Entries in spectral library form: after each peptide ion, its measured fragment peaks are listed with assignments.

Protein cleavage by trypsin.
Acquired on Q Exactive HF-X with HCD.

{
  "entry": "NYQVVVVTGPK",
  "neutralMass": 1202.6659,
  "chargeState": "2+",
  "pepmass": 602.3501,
  "peak_list": [[101.073,272,"imm Q"],[129.104,87,"y1-H2O"],[136.078,1000,"imm Y"],[146.062,56],[147.115,96,"y1"],[175.121,86],[181.100,45],[200.141,53,"internal QV-CO"],[202.089,61],[213.090,47],[228.137,108,"internal QV"],[233.095,153],[237.127,44],[244.112,66],[244.170,65,"y2"],[250.122,902,"a2"],[260.201,62],[261.091,59,"b2-NH3"],[265.122,402],[278.117,246,"b2"],[285.159,115],[292.133,96,"internal YQ"],[293.117,240],[295.145,73],[299.174,54],[301.191,170,"y3"],[310.180,105],[323.139,55],[339.208,48],[343.182,100],[376.156,51],[376.223,72],[389.147,102,"b3-NH3"],[391.202,48,"internal YQV"],[401.229,62],[402.241,220,"y4"],[406.177,358,"b3"],[423.266,46],[427.219,81],[454.788,143,"y9-H2O++"],[501.310,213,"y5"],[505.248,80,"b4"],[550.319,50],[585.322,56],[591.360,89],[593.819,90],[600.380,312,"y6"],[613.374,52],[648.380,227],[687.390,172],[688.390,218],[699.449,638,"y7"],[786.455,68],[787.461,121],[798.519,668,"y8"],[811.445,132],[853.430,115],[854.431,135],[909.554,136,"y9-NH3"],[912.492,299],[918.499,76],[926.580,474,"y9"],[1041.537,65],[1099.625,158]]
}
Confidence: 0.99

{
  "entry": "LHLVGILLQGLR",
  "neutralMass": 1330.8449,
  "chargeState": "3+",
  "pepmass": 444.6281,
  "peak_list": [[101.073,66,"imm Q"],[102.069,32],[110.073,62,"imm H"],[120.082,19],[124.082,24],[131.120,35],[133.088,270],[143.120,38],[155.101,62],[158.095,63,"y1-NH3"],[166.064,27],[175.121,206,"y1"],[177.114,183],[199.128,59],[199.183,112,"internal IL-CO"],[200.203,20],[221.141,55],[223.158,36,"a2"],[227.179,51,"internal IL"],[228.143,71],[234.127,35],[237.148,29,"y4++"],[242.153,59,"internal LQ"],[251.153,238,"b2"],[271.181,22,"y2-NH3"],[288.207,31,"y2"],[293.691,82,"y5++"],[299.174,29,"internal LQG"],[300.933,28],[303.214,46],[310.190,28],[319.217,20],[328.203,37,"y3-NH3"],[345.229,540,"y3"],[350.225,27,"internal HLV"],[359.034,24],[364.239,189,"b3"],[383.270,26,"internal LVGI"],[407.242,28,"internal HLVG"],[421.264,28],[432.305,28],[435.240,35],[435.313,18,"a4"],[438.252,19],[455.279,93,"y4-H2O"],[456.262,216,"y4-NH3"],[463.307,63,"b4"],[473.289,1000,"y4"],[492.334,61,"a5"],[520.331,342,"b5"],[531.371,19],[534.347,50],[551.333,39],[569.350,29,"y5-NH3"],[586.375,644,"y5"],[588.391,44],[605.421,146,"a6"],[633.416,735,"b6"],[647.429,32],[699.461,107,"y6"],[701.478,22],[718.507,65,"a7"],[746.502,335,"b7"],[859.588,23,"b8"]]
}
Confidence: 0.99